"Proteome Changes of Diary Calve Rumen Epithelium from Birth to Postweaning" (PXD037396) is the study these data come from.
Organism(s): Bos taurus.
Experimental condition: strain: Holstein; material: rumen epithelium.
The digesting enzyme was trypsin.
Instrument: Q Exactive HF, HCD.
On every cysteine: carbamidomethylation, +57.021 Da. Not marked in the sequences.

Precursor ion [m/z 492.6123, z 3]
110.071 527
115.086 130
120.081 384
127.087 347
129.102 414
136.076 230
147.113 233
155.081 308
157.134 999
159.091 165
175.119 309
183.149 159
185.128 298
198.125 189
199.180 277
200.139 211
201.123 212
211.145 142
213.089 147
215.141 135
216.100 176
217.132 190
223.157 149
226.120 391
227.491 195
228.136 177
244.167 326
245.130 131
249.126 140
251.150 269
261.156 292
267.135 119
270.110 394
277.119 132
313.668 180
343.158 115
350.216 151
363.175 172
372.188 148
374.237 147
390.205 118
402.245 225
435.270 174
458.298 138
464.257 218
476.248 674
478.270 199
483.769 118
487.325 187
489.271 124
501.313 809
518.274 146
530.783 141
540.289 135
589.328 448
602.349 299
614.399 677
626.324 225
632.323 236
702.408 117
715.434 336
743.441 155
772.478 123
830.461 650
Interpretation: KIEFNTEIVNLR
Chance of being right: 90%
Modified residues: none | Calculated mass: 1474.8144 Da | Intensity explained: 16% | Cleavages seen: 5 of 11 | Protein: Crystallin beta-gamma domain containing 1 (CRYBG1, A0A3Q1MCW7) | Location: 1913-1924 | Protein's organism: Bos taurus
Interpreted peaks: 175.119 is y1, 402.245 is y3, 501.313 is y4, 614.399 is y5, 743.441 is y6, 120.081 is imm. F